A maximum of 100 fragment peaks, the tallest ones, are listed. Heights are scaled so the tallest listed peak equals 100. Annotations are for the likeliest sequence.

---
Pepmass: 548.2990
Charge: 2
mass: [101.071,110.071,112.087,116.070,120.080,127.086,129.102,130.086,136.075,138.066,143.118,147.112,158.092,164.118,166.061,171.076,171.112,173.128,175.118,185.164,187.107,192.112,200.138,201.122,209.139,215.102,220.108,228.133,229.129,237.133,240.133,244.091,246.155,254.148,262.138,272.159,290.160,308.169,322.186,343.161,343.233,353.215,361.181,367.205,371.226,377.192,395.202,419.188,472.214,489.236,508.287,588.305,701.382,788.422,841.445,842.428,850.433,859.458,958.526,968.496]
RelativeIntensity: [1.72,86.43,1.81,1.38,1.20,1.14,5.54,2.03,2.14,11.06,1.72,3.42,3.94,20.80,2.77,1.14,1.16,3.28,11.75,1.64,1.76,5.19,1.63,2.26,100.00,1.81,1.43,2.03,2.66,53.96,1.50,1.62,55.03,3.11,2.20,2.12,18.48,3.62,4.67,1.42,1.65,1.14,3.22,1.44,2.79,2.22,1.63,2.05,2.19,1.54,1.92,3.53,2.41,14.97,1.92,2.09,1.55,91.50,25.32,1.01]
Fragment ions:
m/z 110.071: H immonium
m/z 112.087: R-NH3 immonium
m/z 143.118: internal IG-CO
m/z 158.092: y1-NH3
m/z 171.112: internal IG
m/z 173.128: internal SI-CO
m/z 175.118: y1
m/z 201.122: internal SI
m/z 209.139: a2
m/z 228.133: internal IGG
m/z 237.133: b2
m/z 254.148: internal ASI-H2O
m/z 272.159: internal ASI
m/z 290.160: b3-H2O
m/z 308.169: b3
m/z 367.205: a4
m/z 377.192: b4-H2O
m/z 395.202: b4
m/z 508.287: b5
m/z 588.305: y6
m/z 788.422: y8
m/z 841.445: y9-H2O
m/z 842.428: y9-NH3
m/z 859.458: y9
Plausible peptides:
- VHASIGGTPTR	80%
- HVASIGGTPTR	20%
Measured neutral mass: 1094.583 Da

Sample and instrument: Organism(s): Saccharomycopsis capsularis. Experimental condition: strain: CBS5638; material: cells; treatment: sporulation; time: 24 days; medium: YM agar. The protease here was trypsin. Instrument | Q Exactive. Note that fragments of known charge are reported as if singly charged.